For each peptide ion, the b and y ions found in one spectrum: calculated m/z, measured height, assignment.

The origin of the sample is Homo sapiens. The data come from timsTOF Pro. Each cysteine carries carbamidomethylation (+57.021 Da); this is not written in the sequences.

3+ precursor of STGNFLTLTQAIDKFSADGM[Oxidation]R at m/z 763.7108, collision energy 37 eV
m/z 322.154 (I=633) y2,
m/z 360.151 (I=633) b4,
m/z 379.176 (I=788) y3,
m/z 494.203 (I=377) y4,
m/z 507.220 (I=710) b5,
m/z 565.240 (I=455) y5,
m/z 652.272 (I=943) y6,
m/z 677.825 (I=544) y12²⁺,
m/z 721.352 (I=322) b7,
m/z 728.348 (I=666) y13²⁺,
m/z 784.891 (I=999) y14²⁺,
m/z 799.340 (I=766) y7,
m/z 835.414 (I=766) y15²⁺,
m/z 891.956 (I=921) y16²⁺,
m/z 927.435 (I=444) y8,
m/z 965.491 (I=133) y17²⁺,
m/z 1042.462 (I=444) y9,
m/z 1051.023 (I=688) y19²⁺,
m/z 1155.546 (I=244) y10,
m/z 1354.642 (I=555) y12

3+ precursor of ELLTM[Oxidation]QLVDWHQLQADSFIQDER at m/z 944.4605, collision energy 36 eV
m/z 243.134 (I=400) b2,
m/z 304.162 (I=327) y2,
m/z 356.218 (I=720) b3,
m/z 419.188 (I=454) y3,
m/z 457.266 (I=787) b4,
m/z 547.247 (I=400) y4,
m/z 604.301 (I=394) b5,
m/z 604.781 (I=321) y10²⁺,
m/z 660.331 (I=321) y5,
m/z 661.323 (I=442) y11²⁺,
m/z 691.842 (I=418) b11²⁺,
m/z 725.352 (I=527) y12²⁺,
m/z 732.360 (I=242) b6,
m/z 755.872 (I=315) b12²⁺,
m/z 793.882 (I=272) y13²⁺,
m/z 807.400 (I=297) y6,
m/z 812.414 (I=327) b13²⁺,
m/z 845.444 (I=345) b7,
m/z 876.443 (I=279) b14²⁺,
m/z 886.921 (I=484) y14²⁺,
m/z 894.432 (I=182) y7,
m/z 911.961 (I=375) b15²⁺,
m/z 944.435 (I=999) y15²⁺,
m/z 944.512 (I=164) b8,
m/z 969.475 (I=490) b16²⁺,
m/z 993.969 (I=424) y16²⁺,
m/z 1009.458 (I=151) y8,
m/z 1012.991 (I=170) b17²⁺,
m/z 1050.511 (I=345) y17²⁺,
m/z 1059.539 (I=61) b9,
m/z 1080.496 (I=321) y9,
m/z 1086.525 (I=345) b18²⁺,
m/z 1114.540 (I=775) y18²⁺,
m/z 1188.058 (I=315) y19²⁺,
m/z 1207.096 (I=139) b20²⁺,
m/z 1208.554 (I=460) y10,
m/z 1238.582 (I=400) y20²⁺,
m/z 1295.124 (I=170) y21²⁺,
m/z 1321.638 (I=381) y11

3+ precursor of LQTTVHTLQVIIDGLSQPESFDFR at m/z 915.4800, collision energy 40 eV
m/z 242.150 (I=217) b2,
m/z 322.187 (I=171) y2,
m/z 343.198 (I=165) b3,
m/z 437.214 (I=90) y3,
m/z 449.209 (I=259) y7²⁺,
m/z 511.785 (I=292) b9²⁺,
m/z 513.238 (I=250) y8²⁺,
m/z 543.314 (I=187) b5,
m/z 561.319 (I=575) b10²⁺,
m/z 584.283 (I=211) y4,
m/z 613.296 (I=147) y10²⁺,
m/z 617.861 (I=217) b11²⁺,
m/z 671.315 (I=247) y5,
m/z 674.403 (I=160) b12²⁺,
m/z 680.373 (I=90) b6,
m/z 699.320 (I=180) y12²⁺,
m/z 731.917 (I=301) b13²⁺,
m/z 760.428 (I=373) b14²⁺,
m/z 781.420 (I=144) b7,
m/z 800.357 (I=135) y6,
m/z 860.486 (I=180) b16²⁺,
m/z 894.504 (I=156) b8,
m/z 897.410 (I=999) y7,
m/z 924.515 (I=262) b17²⁺,
m/z 982.510 (I=132) y17²⁺,
m/z 1022.563 (I=144) b9,
m/z 1025.469 (I=235) y8,
m/z 1101.563 (I=223) y19²⁺,
m/z 1112.501 (I=334) y9,
m/z 1121.631 (I=30) b10,
m/z 1201.621 (I=123) y21²⁺,
m/z 1212.126 (I=72) b22²⁺,
m/z 1225.585 (I=30) y10,
m/z 1234.715 (I=178) b11,
m/z 1282.606 (I=141) y11,
m/z 1285.661 (I=30) b23²⁺,
m/z 1347.799 (I=99) b12,
m/z 1397.633 (I=33) y12,
m/z 1510.717 (I=165) y13,
m/z 1519.848 (I=33) b14,
m/z 1632.932 (I=78) b15

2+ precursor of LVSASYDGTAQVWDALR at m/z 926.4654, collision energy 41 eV
m/z 213.160 (I=583) b2,
m/z 300.192 (I=999) b3,
m/z 359.240 (I=486) y3,
m/z 474.267 (I=541) y4,
m/z 621.324 (I=916) b6,
m/z 660.346 (I=860) y5,
m/z 736.351 (I=153) b7,
m/z 759.415 (I=291) y6,
m/z 958.510 (I=902) y8,
m/z 965.457 (I=486) b10,
m/z 1059.558 (I=638) y9,
m/z 1116.580 (I=846) y10,
m/z 1192.584 (I=597) b12,
m/z 1231.607 (I=611) y11,
m/z 1394.670 (I=583) y12,
m/z 1481.702 (I=402) y13

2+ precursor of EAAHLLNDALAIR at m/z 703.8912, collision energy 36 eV
m/z 288.203 (I=335) y2,
m/z 359.240 (I=296) y3,
m/z 409.183 (I=808) b4,
m/z 472.324 (I=143) y4,
m/z 522.267 (I=999) b5,
m/z 543.361 (I=378) y5,
m/z 635.351 (I=770) b6,
m/z 658.388 (I=598) y6,
m/z 749.394 (I=291) b7,
m/z 772.431 (I=894) y7,
m/z 864.421 (I=153) b8,
m/z 885.515 (I=679) y8,
m/z 935.458 (I=148) b9,
m/z 998.599 (I=612) y9,
m/z 1119.579 (I=210) b11,
m/z 1135.658 (I=129) y10,
m/z 1232.663 (I=124) b12

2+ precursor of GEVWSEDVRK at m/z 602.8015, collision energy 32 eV
m/z 286.140 (I=305) b3,
m/z 303.214 (I=122) y2,
m/z 402.282 (I=286) y3,
m/z 472.219 (I=211) b4,
m/z 517.309 (I=192) y4,
m/z 559.251 (I=347) b5,
m/z 646.352 (I=319) y5,
m/z 733.384 (I=999) y6,
m/z 919.463 (I=47) y7,
m/z 1018.532 (I=52) y8

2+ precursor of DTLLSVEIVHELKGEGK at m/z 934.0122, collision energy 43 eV
m/z 217.082 (I=427) b2,
m/z 330.166 (I=226) b3,
m/z 333.177 (I=346) y3,
m/z 390.198 (I=491) y4,
m/z 443.250 (I=758) b4,
m/z 518.293 (I=999) y5,
m/z 530.282 (I=89) b5,
m/z 629.350 (I=387) b6,
m/z 631.377 (I=628) y6,
m/z 758.393 (I=113) b7,
m/z 760.420 (I=234) y7,
m/z 871.477 (I=524) b8,
m/z 897.479 (I=427) y8,
m/z 970.546 (I=580) b9,
m/z 996.547 (I=660) y9,
m/z 1107.604 (I=362) b10,
m/z 1109.631 (I=379) y10,
m/z 1238.674 (I=387) y11,
m/z 1337.742 (I=97) y12,
m/z 1349.731 (I=113) b12,
m/z 1424.774 (I=185) y13

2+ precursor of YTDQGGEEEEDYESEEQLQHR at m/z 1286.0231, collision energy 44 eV
m/z 312.178 (I=999) y2,
m/z 440.236 (I=728) y3,
m/z 553.320 (I=828) y4,
m/z 1026.496 (I=614) y8,
m/z 1155.539 (I=385) y9

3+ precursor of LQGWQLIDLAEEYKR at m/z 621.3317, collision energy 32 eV
m/z 242.150 (I=336) b2,
m/z 299.171 (I=484) b3,
m/z 303.214 (I=236) y2,
m/z 398.203 (I=153) y6²⁺,
m/z 454.745 (I=349) y7²⁺,
m/z 466.277 (I=279) y3,
m/z 485.251 (I=528) b4,
m/z 512.259 (I=227) y8²⁺,
m/z 568.801 (I=340) y9²⁺,
m/z 595.320 (I=380) y4,
m/z 613.309 (I=105) b5,
m/z 625.343 (I=266) y10²⁺,
m/z 689.372 (I=999) y11²⁺,
m/z 724.362 (I=676) y5,
m/z 726.393 (I=419) b6,
m/z 782.412 (I=349) y12²⁺,
m/z 795.400 (I=340) y6,
m/z 810.923 (I=781) y13²⁺,
m/z 839.477 (I=113) b7,
m/z 874.952 (I=519) y14²⁺,
m/z 908.484 (I=467) y7,
m/z 954.504 (I=188) b8,
m/z 1023.511 (I=301) y8,
m/z 1067.588 (I=109) b9,
m/z 1136.595 (I=284) y9,
m/z 1138.625 (I=183) b10,
m/z 1249.679 (I=52) y10,
m/z 1377.737 (I=148) y11

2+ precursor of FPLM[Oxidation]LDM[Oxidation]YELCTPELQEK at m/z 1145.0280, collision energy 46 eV
m/z 358.213 (I=999) b3,
m/z 404.214 (I=594) y3,
m/z 505.248 (I=607) b4,
m/z 517.298 (I=513) y4,
m/z 618.332 (I=135) b5,
m/z 733.359 (I=297) b6,
m/z 743.393 (I=932) y6,
m/z 844.441 (I=823) y7,
m/z 1117.556 (I=526) y9,
m/z 1172.500 (I=594) b9,
m/z 1546.663 (I=419) b12

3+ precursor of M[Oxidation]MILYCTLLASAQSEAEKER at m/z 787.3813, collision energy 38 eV
m/z 279.083 (I=999) b2,
m/z 304.162 (I=229) y2,
m/z 381.193 (I=189) y6²⁺,
m/z 392.167 (I=731) b3,
m/z 424.709 (I=242) y7²⁺,
m/z 432.257 (I=274) y3,
m/z 488.738 (I=157) y8²⁺,
m/z 505.251 (I=134) b4,
m/z 524.257 (I=215) y9²⁺,
m/z 561.299 (I=284) y4,
m/z 567.773 (I=565) y10²⁺,
m/z 603.291 (I=101) y11²⁺,
m/z 632.336 (I=623) y5,
m/z 659.833 (I=255) y12²⁺,
m/z 668.315 (I=186) b5,
m/z 716.376 (I=193) y13²⁺,
m/z 761.379 (I=251) y6,
m/z 766.899 (I=248) y14²⁺,
m/z 828.345 (I=199) b6,
m/z 846.915 (I=199) y15²⁺,
m/z 848.411 (I=327) y7,
m/z 928.446 (I=359) y16²⁺,
m/z 929.393 (I=183) b7,
m/z 976.469 (I=353) y8,
m/z 984.988 (I=183) y17²⁺,
m/z 1041.530 (I=248) y18²⁺,
m/z 1042.477 (I=189) b8,
m/z 1047.506 (I=340) y9,
m/z 1107.051 (I=199) y19²⁺,
m/z 1134.539 (I=170) y10,
m/z 1205.576 (I=101) y11,
m/z 1318.660 (I=95) y12,
m/z 1431.744 (I=196) y13